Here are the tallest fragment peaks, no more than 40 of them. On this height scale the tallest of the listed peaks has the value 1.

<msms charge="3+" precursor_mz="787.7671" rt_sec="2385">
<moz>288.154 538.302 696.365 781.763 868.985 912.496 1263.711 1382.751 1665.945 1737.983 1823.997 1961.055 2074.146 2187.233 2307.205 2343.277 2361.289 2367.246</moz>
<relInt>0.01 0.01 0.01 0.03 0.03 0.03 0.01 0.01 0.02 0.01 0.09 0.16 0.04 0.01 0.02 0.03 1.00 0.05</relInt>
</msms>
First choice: SSLLHSAGLLERPDAGLVALEGR
Certainty: very likely
Modifications: none; Chemical formula: C102H173N31O33; Precursor mass error: -0.7 ppm; Explained intensity: 93%; Bond coverage: 7 of 22; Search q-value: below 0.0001; Taxon: Caulobacter vibrioides
Annotated peaks: 2361.289 = prec+, 1961.055 = y19+, 1823.997 = y18+, 2074.146 = y20+, 912.496 = y18++, 781.763 = prec-H2O+++, 868.985 = y17++, 1665.945 = y16+, 538.302 = b5+, 696.365 = b7+, 1382.751 = y13+, 2187.233 = y21+, 288.154 = b3+

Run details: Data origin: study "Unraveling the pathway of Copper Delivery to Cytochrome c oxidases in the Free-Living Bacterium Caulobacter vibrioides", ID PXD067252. Origin (species): Caulobacter vibrioides NA1000. The sample: strain: NA1000; material: whole cells. Digestion of the proteins employed trypsin. Tandem mass spectra were obtained on timsTOF Pro.